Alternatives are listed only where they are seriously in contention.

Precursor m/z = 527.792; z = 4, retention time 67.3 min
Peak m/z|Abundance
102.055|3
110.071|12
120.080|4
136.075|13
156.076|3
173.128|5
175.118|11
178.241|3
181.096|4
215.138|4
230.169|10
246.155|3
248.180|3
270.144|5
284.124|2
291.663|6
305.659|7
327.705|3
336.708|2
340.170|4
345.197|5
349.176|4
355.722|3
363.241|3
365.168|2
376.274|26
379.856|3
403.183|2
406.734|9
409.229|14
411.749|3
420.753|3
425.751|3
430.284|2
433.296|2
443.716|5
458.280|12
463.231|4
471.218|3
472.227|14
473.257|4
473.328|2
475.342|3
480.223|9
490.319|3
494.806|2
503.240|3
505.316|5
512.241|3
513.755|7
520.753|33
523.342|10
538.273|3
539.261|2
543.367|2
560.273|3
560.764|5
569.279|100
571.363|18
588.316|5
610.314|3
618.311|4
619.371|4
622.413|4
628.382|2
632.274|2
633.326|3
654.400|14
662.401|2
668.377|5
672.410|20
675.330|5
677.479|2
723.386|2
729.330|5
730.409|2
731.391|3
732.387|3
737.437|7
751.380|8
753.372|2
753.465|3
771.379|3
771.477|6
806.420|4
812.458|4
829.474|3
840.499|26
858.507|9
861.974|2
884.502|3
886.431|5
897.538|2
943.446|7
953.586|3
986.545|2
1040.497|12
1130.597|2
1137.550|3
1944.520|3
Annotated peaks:
y1: 175.118
y3: 409.229
y4: 538.273
y5: 675.330
y7: 886.431
y7^2: 443.716
y8: 943.446
y8^2: 472.227
y9: 1040.497
y9^2: 520.753
y10: 1137.550
y10^2: 569.279
y10^3: 379.856
b1: 345.197
b2: 458.280
b3: 571.363
b4: 672.410
b5: 771.477
b6: 858.507
y9-17^2: 512.241
y10-18^2: 560.273
y10-17^2: 560.764
b4-18: 654.400
b5-18: 753.465
b6-18: 840.499
b7-18: 953.586
a2: 430.284
a3: 543.367
internal LT: 215.138
internal PPGPN: 463.231
internal PGPNHE: 632.274
immonium E: 102.055
immonium H: 110.071
intact tag: 230.169
Peptide: (tmt)-DLLTVSIPPGPNHEPHR
Reliability: 99%
Formula: C91[13C]4H151N26[15N]O27; Monoisotopic mass: 2107.1377 Da; Share of listed intensity explained: 58%; Residues whose order the peaks leave open: P11-N12, P15-H16

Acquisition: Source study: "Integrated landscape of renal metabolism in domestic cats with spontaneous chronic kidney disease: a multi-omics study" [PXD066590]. Origin (species): Felis catus. Sample details: material: kidney cortex. enzyme=trypsin. The spectra were recorded on Orbitrap Fusion Lumos.